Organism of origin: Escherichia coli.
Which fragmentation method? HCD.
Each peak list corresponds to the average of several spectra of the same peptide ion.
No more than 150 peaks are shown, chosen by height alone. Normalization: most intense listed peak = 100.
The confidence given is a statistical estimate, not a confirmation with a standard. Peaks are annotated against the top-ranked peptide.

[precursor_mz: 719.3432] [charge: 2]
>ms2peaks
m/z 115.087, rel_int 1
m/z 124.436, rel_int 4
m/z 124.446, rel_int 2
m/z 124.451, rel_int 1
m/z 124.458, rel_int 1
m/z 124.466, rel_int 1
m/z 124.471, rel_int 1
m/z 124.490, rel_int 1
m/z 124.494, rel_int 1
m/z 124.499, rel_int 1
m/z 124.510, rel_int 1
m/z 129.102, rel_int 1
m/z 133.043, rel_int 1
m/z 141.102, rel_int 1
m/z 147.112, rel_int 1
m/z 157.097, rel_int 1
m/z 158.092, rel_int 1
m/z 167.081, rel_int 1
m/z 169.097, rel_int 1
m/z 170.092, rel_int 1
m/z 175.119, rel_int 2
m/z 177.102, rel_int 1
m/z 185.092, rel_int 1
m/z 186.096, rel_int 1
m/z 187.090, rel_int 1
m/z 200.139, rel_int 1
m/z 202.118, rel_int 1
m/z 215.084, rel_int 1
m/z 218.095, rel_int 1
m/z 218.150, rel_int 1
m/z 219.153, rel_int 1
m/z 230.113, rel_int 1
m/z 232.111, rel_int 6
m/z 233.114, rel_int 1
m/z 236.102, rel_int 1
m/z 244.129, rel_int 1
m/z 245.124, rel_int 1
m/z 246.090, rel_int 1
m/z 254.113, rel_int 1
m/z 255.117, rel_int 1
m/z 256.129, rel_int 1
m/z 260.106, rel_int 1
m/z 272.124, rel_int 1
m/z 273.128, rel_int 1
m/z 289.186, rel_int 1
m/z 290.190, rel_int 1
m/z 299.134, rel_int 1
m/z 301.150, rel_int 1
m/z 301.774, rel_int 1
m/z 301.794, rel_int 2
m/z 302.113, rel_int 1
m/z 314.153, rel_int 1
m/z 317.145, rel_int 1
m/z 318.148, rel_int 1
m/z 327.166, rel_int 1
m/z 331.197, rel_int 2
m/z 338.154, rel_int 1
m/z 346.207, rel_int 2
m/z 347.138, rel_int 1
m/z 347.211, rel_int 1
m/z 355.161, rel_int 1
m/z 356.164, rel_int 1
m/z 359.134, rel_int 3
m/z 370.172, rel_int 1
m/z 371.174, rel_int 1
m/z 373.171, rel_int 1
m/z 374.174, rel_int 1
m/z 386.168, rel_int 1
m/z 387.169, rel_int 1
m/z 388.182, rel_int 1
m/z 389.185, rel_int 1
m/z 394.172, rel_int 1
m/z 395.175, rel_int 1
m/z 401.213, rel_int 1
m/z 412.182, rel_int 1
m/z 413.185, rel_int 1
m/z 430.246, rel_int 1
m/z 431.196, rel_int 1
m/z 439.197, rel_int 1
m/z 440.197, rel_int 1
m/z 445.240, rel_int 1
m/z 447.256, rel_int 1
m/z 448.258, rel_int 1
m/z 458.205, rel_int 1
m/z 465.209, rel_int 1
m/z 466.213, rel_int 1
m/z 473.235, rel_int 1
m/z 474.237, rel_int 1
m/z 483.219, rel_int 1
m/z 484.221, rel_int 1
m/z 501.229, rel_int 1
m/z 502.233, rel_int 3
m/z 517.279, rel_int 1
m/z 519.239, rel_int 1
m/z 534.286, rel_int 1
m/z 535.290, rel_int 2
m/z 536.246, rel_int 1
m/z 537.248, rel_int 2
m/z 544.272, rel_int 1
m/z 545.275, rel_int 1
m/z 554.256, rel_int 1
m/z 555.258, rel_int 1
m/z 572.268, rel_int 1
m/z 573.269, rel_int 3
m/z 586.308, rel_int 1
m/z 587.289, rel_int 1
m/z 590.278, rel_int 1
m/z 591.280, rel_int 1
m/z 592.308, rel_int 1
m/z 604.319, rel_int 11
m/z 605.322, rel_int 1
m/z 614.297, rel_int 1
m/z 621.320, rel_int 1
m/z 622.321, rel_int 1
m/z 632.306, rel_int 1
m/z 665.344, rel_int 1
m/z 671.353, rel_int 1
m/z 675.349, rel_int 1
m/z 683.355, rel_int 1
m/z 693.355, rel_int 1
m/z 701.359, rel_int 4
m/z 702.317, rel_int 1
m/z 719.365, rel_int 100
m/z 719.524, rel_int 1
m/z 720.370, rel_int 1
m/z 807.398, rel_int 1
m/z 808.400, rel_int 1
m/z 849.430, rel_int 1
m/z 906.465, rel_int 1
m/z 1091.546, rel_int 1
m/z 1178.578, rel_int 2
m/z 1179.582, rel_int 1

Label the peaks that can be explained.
{"147.112": "y_1", "331.197": "y_3", "445.240": "y_4", "592.308": "y_5", "693.355": "y_6", "807.398": "y_7", "906.465": "y_8", "1091.546": "y_10", "1178.578": "y_11", "260.106": "b_2", "347.138": "b_3", "129.102": "y_1-H2O", "675.349": "y_6-H2O", "133.043": "a_1", "232.111": "a_2", "233.114": "a_2 iso1", "808.400": "y_7 iso1", "1179.582": "y_11 iso1"}

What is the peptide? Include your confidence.
C[Carbamidomethyl]VSGQVNTFNPSK 0.99

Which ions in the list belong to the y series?
y1, y3, y4, y5, y6, y7, y8, y10 and y11.